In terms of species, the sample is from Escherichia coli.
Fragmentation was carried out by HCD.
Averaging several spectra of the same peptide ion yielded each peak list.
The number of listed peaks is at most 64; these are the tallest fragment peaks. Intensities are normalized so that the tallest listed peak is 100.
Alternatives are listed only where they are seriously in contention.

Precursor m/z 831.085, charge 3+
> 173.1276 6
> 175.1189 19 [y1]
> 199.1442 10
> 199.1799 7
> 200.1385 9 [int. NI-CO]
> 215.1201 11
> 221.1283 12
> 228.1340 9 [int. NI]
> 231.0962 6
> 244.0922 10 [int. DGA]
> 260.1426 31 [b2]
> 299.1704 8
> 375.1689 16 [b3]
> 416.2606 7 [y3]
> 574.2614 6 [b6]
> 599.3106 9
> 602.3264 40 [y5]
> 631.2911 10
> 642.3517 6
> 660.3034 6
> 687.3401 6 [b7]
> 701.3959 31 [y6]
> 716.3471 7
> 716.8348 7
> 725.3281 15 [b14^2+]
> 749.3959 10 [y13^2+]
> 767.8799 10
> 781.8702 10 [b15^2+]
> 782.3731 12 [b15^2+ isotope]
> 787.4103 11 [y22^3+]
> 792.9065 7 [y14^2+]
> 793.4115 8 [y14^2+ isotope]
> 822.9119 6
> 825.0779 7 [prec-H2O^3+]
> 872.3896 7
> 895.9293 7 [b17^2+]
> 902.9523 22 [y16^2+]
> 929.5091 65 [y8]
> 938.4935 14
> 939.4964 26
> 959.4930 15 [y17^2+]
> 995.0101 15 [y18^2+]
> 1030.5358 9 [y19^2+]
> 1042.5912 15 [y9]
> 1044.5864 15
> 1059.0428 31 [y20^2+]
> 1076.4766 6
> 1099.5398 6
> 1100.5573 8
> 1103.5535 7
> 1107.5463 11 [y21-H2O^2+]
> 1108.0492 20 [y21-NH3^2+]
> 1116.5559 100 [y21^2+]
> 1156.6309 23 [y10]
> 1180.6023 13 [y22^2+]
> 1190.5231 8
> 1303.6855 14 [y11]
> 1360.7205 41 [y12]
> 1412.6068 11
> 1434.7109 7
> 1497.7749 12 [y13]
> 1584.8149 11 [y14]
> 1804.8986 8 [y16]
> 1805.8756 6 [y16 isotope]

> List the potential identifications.
1. MKDGAALGYSHGFNIVEVGEQIR (0.99)